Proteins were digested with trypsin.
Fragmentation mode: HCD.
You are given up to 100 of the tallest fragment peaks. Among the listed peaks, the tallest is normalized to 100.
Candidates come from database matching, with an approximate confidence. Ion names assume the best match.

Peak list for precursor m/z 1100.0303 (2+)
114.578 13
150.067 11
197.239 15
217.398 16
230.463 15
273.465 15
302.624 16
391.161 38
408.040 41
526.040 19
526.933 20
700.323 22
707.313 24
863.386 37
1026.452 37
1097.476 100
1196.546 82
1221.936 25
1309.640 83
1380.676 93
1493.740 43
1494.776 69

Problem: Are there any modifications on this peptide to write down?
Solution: No, there is none to report.

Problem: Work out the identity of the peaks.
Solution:
| m/z | ion |
|---|---|
| 700.323 | y5 |
| 863.386 | y6 |
| 1026.452 | y7 |
| 1097.476 | y8 |
| 1196.546 | y9 |
| 1309.640 | y10 |
| 1380.676 | y11 |
| 1493.740 | y12 |
| 391.161 | b3 |

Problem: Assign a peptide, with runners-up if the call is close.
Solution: NEFESVLALVAYYQMEHR 0.99

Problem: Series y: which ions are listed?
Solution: y5, y6, y7, y8, y9, y10, y11 and y12.